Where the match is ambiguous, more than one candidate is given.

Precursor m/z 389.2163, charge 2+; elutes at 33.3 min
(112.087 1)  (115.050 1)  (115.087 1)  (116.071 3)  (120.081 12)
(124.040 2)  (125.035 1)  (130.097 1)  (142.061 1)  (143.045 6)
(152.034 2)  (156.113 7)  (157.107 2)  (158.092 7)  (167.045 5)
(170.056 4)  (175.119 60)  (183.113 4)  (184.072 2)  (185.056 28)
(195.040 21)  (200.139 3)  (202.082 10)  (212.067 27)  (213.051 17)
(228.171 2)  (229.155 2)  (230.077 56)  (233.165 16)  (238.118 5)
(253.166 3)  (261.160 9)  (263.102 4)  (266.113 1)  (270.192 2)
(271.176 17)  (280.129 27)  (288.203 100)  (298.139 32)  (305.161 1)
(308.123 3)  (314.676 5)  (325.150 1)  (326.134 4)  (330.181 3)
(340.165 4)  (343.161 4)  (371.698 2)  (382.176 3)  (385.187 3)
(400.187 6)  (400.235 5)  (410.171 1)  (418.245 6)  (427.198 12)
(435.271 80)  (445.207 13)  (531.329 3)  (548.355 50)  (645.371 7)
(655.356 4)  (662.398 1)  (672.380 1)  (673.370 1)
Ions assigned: y1 (175.119); y2 (288.203); y3 (435.271); y4 (548.355); y5 (662.398); b2 (230.077); b3 (343.161); y1-18 (157.107); y1-17 (158.092); y2-18 (270.192); y2-17 (271.176); y3-17 (418.245); y4-17 (531.329); y5-17 (645.371); b2-18 (212.067); b2-17 (213.051); b3-18 (325.150); b3-17 (326.134); a2 (202.082); int. LF-28 (233.165); int. LF (261.160); imm R-17 (112.087); imm F (120.081)
Assignment: DNLFIR [99%]
Formula: C35H56N10O10 | Monoisotopic mass: 776.4181 Da | Explained intensity: 67% | Observed mass: 776.418 Da | Residues whose order the peaks leave open: none

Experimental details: The biological source of the sample is Homo sapiens. enzyme=trypsin. Which fragmentation method? HCD.